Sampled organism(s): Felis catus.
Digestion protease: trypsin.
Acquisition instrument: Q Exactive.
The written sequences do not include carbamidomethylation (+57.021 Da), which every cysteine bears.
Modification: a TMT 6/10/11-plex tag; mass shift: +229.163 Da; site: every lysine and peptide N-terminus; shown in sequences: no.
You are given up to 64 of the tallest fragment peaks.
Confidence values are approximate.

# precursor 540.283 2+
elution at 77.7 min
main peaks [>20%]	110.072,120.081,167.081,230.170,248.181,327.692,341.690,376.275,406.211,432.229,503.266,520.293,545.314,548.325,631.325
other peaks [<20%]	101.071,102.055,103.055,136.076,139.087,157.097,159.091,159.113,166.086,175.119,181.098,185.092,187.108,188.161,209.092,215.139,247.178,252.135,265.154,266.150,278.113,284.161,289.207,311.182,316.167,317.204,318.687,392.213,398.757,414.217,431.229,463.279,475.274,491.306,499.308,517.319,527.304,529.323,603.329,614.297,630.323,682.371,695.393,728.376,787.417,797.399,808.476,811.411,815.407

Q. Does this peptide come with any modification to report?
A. No, none.

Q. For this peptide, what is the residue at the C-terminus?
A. F, that is, phenylalanine.

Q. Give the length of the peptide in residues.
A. Residues: 8.

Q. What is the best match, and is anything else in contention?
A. SDAQPSVF, 99%

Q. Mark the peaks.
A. 631.325 (b4), 432.229 (b2), 503.266 (b3), 120.081 (immonium F), 230.170 (whole tag), 603.329 (a4), 797.399 (b6-H2O), 166.086 (y1), 815.407 (b6), 101.071 (immonium Q), 265.154 (y2), 266.150 (internal PSV-H2O), 414.217 (b2-H2O), 317.204 (b1), 475.274 (a3), 614.297 (b4-NH3), 289.207 (a1), 284.161 (internal PSV), 787.417 (a6), 630.323 (y6-H2O), 728.376 (b5), 431.229 (y4-H2O)

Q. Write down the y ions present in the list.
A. y1 and y2.